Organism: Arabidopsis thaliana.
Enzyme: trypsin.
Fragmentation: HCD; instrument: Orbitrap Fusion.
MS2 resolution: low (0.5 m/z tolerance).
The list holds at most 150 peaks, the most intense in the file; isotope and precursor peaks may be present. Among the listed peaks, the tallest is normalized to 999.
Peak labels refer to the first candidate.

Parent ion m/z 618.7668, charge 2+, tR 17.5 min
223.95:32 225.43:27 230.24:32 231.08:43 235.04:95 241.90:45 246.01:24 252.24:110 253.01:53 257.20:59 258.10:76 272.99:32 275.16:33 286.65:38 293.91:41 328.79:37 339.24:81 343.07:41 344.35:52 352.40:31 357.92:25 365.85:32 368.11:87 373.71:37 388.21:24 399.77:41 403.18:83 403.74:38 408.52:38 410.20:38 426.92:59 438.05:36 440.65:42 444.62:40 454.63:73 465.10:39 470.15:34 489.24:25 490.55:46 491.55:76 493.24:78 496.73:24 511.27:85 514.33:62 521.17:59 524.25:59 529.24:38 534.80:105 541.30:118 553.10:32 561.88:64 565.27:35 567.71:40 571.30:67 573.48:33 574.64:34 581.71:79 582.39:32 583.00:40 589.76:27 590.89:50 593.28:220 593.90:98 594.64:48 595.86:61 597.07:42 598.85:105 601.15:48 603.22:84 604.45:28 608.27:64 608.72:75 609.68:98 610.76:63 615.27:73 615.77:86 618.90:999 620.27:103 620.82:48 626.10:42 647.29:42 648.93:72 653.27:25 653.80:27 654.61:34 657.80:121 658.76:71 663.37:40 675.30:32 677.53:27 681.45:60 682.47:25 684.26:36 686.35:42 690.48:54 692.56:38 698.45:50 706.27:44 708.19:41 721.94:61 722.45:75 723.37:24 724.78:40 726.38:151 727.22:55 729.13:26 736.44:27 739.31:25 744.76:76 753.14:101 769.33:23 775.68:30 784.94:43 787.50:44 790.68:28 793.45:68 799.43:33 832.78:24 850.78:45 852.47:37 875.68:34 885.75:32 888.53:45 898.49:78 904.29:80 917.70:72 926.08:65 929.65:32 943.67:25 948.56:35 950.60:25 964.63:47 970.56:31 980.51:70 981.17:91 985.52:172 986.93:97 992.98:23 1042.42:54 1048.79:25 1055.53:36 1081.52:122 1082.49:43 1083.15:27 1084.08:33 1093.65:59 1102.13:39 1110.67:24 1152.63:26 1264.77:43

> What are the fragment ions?
257.20,y2
514.33,y4
726.38,y6
898.49,y8
985.52,y9
252.24,b2
339.24,b3
410.20,b4
511.27,b5
608.27,b6
852.47,b8
980.51,b9
1081.52,b10
541.30,b10²⁺ or y10-H2O²⁺
609.68,prec-H2O²⁺
727.22,y6 M+1

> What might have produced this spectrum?
HNSATPDEQTH, firm, 99%

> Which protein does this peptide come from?
Glycine dehydrogenase (decarboxylating) 1, mitochondrial (GLDP1, Q94B78), residues 83 to 93 (not unique: other genes encoding it, 1).

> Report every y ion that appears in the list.
y2, y4, y6, y8 and y9.

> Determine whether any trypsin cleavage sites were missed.
Count: 0.

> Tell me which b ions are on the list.
b2, b3, b4, b5, b6, b8, b9 and b10.